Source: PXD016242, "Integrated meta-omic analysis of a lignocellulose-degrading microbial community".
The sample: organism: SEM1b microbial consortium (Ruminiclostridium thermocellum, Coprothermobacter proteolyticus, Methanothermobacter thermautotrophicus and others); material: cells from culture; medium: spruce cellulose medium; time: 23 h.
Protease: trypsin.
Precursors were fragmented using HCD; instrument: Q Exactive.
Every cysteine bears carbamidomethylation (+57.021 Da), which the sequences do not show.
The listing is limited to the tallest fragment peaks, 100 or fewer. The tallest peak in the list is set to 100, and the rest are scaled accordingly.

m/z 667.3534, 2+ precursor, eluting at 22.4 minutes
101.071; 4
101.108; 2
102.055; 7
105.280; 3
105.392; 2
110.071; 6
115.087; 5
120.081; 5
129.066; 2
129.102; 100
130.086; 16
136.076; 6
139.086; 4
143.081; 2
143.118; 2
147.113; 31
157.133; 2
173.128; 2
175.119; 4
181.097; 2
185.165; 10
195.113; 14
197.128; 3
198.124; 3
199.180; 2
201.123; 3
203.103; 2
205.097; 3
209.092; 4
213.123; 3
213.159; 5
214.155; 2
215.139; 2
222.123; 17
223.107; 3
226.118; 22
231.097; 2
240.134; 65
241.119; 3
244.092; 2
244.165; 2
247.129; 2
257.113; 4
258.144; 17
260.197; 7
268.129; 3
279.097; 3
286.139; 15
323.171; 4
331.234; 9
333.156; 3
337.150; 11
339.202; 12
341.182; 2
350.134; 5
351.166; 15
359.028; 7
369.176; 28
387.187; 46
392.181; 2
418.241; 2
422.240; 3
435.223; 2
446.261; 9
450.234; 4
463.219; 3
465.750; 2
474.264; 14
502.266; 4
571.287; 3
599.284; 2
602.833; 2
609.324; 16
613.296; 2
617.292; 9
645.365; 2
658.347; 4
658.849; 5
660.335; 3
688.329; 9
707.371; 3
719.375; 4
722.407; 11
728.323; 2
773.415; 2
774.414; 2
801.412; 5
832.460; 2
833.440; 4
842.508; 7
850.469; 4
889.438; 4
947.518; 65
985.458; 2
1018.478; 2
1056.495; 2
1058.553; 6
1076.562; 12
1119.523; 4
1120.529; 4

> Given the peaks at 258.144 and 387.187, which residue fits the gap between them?
The two peaks differ by 129.043; this matches glutamate (E), residue mass 129.043.

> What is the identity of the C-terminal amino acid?
Lysine, K.

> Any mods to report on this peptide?
Modifications to report: none.

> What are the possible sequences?
* EKEPQIYDAIK: 99%

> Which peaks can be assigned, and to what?
129.102 is y1-H2O, 947.518 is y8, 240.134 is b2-H2O, 387.187 is b3, 147.113 is y1, 369.176 is b3-H2O, 226.118 is int. PQ, 258.144 is b2, 130.086 is y1-NH3, 609.324 is y5, 474.264 is y8++, 1076.562 is y9, 339.202 is int. PQI, 722.407 is y6, 331.234 is y3, 688.329 is int. PQIYDA, 617.292 is int. PQIYD, 446.261 is y4, 260.197 is y2, 102.055 is a1, 1058.553 is y9-H2O, 136.076 is imm Y, 350.134 is int. YDA, 658.849 is prec-H2O++ isotope, 101.071 is imm Q, 658.347 is prec-H2O++, 833.440 is y7-NH3, 502.266 is int. PQIY, 850.469 is y7, 463.219 is int. IYDA, 241.119 is b2-NH3, 279.097 is int. YD, 198.124 is int. PQ-CO, 707.371 is b6-H2O, 465.750 is y8-NH3++, 602.833 is y10++, 985.458 is b8-H2O, 832.460 is y7-H2O, 101.108 is imm K, 1056.495 is b9-H2O, 392.181 is int. IYD

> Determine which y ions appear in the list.
y1, y2, y3, y4, y5, y6, y7, y8, y9 and y10.

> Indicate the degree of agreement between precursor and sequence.
The error is -0.2 ppm, given a calculated m/z of 667.3535.